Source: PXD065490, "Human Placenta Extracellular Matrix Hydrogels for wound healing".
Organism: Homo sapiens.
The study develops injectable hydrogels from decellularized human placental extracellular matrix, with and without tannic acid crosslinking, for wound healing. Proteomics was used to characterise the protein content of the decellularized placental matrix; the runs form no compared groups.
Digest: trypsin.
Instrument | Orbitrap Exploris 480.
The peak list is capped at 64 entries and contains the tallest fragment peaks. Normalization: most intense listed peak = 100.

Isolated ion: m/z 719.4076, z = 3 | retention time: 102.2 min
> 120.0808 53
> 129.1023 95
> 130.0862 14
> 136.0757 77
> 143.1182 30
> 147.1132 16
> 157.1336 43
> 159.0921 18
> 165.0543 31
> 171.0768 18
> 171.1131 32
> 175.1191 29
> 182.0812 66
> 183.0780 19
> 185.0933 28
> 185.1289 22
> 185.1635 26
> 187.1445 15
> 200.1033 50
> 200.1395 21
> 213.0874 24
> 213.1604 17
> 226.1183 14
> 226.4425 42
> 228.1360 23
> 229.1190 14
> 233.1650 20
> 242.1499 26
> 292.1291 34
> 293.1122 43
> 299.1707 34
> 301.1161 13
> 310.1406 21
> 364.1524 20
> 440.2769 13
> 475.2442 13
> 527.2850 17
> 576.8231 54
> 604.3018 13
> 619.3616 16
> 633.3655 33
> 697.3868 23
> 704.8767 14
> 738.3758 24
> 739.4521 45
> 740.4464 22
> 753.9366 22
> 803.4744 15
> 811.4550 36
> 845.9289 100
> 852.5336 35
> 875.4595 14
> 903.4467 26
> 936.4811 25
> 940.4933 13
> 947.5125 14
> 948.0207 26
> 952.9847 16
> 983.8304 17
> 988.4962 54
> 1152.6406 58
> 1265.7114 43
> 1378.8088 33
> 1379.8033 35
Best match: VIQRLEIGQDLIQVAVAQY
Estimated probability: 99%
Mods: none; Chemical formula: C97H162N26O29; Calculated mass: 2155.2001 Da; Error: +0.4 ppm; Intensity explained: 37%; Cleavages seen: 10 of 18; From protein: Collagen alpha-3(VI) chain (COL6A3, P12111); Neutral mass: 2155.201 Da; Specificity: one end was not made by the enzyme; Stretches of unproven order: V1-I2, Q3-E6, G8-D10, A15-A17
Ion assignments:
* 182.0812 = y1
* 310.1406 = y2
* 213.1604 = b2
* 739.4521 = b6
* 852.5336 = b7
* 1152.6406 = b10
* 576.8231 = b10++
* 633.3655 = b11++
* 1378.8088 = b12
* 753.9366 = b13++
* 803.4744 = b14++
* 292.1291 = y2-H2O
* 293.1122 = y2-NH3
* 364.1524 = y3-NH3
* 185.1635 = a2
* 242.1499 = internal AVA
* 299.1707 = internal IGQ
* 301.1161 = internal GQD
* 136.0757 = imm(Y)
* 1379.8033 = b12 iso1